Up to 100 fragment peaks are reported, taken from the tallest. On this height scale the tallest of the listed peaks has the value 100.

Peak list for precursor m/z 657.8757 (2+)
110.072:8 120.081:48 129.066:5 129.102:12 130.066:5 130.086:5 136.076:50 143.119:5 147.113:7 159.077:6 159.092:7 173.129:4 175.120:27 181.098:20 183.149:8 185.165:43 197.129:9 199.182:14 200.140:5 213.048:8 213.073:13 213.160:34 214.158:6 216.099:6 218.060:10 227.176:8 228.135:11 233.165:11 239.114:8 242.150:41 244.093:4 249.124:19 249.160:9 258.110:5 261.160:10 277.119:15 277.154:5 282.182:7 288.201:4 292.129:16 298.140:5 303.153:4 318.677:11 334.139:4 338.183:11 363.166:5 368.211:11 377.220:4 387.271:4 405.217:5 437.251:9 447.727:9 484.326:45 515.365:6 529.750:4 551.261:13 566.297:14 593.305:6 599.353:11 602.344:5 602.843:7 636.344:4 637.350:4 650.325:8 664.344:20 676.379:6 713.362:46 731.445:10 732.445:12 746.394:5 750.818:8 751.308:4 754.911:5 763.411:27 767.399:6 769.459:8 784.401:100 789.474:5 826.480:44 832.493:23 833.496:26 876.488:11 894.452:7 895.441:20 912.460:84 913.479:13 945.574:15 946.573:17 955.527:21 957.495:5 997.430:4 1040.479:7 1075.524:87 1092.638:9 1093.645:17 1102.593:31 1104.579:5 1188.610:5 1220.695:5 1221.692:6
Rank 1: VIFEGGIDPVLR (secure)
PTMs: none | Chemical formula: C61H99N15O17 | Calculated mass: 1313.7343 Da | Intensity explained: 23% | Source protein: Eosinophil peroxidase isoform 1 precursor (mpx, A0A8M1P4H4) | Residues: 522-533 | Organism: Danio rerio | Observed mass: 1313.737 Da | Order taken from the database: V1-I2, G6-I7
Peak annotations: 120.081 imm F, 175.120 y1, 185.165 a2, 213.160 b2, 228.135 int(GGI), 244.093 int(EGG), 288.201 y2, 334.139 int(FEG), 387.271 y3, 484.326 y4, 599.353 y5, 769.459 y7, 826.480 y8, 955.527 y9, 1102.593 y10
Another precursor seems to contribute: GAIYQAFEVYR, 2+, precursor 658.84. Ions: 129.066 b2, 242.150 b3, 338.183 y2, 405.217 b4, 437.251 y3, 566.297 y4, 713.362 y5, 784.401 y6, 912.460 y7, 1075.524 y8, 1188.610 y9

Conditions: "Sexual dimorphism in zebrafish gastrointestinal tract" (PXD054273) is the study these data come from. Sample organism: Danio rerio. Sample details: material: gastrointestinal tract. Protein digestion was performed with trypsin. Fragmentation by HCD; spectra measured on Q Exactive HF.